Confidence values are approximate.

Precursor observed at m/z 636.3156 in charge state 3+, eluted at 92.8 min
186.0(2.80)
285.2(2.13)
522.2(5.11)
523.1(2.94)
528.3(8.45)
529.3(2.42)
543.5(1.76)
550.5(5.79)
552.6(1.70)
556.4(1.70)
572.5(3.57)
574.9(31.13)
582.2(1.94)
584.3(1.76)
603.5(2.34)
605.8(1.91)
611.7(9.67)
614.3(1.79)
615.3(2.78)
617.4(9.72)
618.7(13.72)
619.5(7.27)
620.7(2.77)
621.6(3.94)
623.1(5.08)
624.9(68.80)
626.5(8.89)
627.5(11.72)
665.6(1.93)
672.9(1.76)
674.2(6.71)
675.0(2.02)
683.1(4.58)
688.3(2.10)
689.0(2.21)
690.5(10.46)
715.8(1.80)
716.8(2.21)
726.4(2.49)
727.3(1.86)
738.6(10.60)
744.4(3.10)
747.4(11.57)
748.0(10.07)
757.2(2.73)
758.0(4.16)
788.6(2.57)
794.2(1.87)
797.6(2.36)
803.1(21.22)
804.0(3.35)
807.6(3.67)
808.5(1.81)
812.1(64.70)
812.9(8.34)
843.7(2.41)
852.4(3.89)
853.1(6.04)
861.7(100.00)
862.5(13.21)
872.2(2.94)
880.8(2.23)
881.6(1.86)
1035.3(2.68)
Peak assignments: 528.3 (y4+); 744.4 (y6+); 550.5 (y10++); 618.7 (y11++); 683.1 (y12++); 747.4 (y13++); 812.1 (y14++); 861.7 (y15++); 574.9 (y15+++); 617.4 (y16+++); 186.0 (b2+); 285.2 (b3+); 1035.3 (b10+); 690.5 (b13++); 807.6 (b15++); 726.4 (y6-H2O+); 738.6 (y13-H2O++); 803.1 (y14-H2O++); 529.3 (y4+ isotope)
Putative IDs: {"GQVEEQHGGIKTDSFFK": "99%"}
PTMs: none
Monoisotopic mass: 1905.9221 Da
Neutral mass: 1905.925 Da
Order not fixed by the main ion series: G8-I10, T12-D13, S14-F15, F16-K17

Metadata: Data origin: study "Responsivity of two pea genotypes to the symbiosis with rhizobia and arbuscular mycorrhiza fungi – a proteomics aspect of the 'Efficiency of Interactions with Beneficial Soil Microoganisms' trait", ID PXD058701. Sample species: Lathyrus oleraceus. The sample: strain: k-8274 (cv. Vendevil, highly responsive); material: root; treatment: Rhizobium leguminosarum bv. viciae RCAM 1026 + arbuscular mycorrhizal fungi; time: 4 weeks growth; medium: non-sterile soil. Peptides were produced with trypsin as the protease. For these measurements the instrument was LTQ Orbitrap and fragmentation was done by CID. Expect fragment mass errors of up to 0.5 m/z.